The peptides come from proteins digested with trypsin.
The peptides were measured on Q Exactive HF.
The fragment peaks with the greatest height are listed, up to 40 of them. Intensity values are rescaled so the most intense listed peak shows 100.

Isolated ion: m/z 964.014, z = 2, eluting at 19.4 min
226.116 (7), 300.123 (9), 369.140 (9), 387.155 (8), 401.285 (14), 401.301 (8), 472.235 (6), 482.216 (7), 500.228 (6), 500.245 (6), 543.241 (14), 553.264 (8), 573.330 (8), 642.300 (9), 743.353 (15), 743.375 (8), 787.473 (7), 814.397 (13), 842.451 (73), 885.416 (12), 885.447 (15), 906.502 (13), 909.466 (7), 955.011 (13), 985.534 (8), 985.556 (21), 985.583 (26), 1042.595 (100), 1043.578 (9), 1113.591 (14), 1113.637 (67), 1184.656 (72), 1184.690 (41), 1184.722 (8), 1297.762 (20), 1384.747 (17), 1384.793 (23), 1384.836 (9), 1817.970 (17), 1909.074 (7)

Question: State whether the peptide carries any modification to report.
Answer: None.

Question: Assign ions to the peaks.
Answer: 226.116: b2-H2O, 387.155: internal PSDS, 401.285: y3, 543.241: b5, 573.330: y5, 743.353: b7, 787.473: y7, 814.397: b8, 842.451: y17++, 885.416: b9, 906.502: y18++, 955.011: precursor-H2O++, 985.556: y9, 1042.595: y10, 1113.637: y11, 1184.656: y12, 1297.762: y13, 1384.793: y14

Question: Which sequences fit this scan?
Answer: DKPSDSIAAGPTTLGDLLR
Certainty: 99%
Also possible: -